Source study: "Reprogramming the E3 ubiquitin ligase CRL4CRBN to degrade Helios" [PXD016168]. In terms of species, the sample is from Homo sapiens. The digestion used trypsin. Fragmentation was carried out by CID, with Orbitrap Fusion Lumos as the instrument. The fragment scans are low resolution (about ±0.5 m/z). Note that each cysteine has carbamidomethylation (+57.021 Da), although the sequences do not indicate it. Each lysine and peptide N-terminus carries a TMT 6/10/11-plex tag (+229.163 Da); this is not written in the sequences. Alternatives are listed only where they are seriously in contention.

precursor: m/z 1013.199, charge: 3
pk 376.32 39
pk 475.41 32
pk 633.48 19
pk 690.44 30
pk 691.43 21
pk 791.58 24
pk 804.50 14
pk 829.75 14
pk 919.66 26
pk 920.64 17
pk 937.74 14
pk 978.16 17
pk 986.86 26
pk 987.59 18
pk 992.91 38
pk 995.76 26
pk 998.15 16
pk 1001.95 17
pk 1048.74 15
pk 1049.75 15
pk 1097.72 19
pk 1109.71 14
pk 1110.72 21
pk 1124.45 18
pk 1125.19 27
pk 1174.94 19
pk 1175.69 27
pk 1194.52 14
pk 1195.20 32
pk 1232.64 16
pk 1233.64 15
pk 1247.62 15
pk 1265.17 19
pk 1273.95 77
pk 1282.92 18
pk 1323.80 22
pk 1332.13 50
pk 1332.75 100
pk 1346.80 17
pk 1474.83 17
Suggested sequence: N(-nh3)GFSSVQATQLQTTQSVEGATGSAVK, probability 0.30 or something unlisted, probability 0.70
Measured neutral mass: 3036.575 Da
Peak annotations:
376.32  y1
475.41  y2
633.48  y4
690.44  y5
791.58  y6
804.50  b6
829.75  b14-H2O^2
919.66  y8
920.64  y8 isotope
986.86  b17-H2O^2
995.76  b17^2
1048.74  y9
1124.45  b20^2
1174.94  b21^2
1232.64  b10
1233.64  b10 isotope
1332.13  b25^2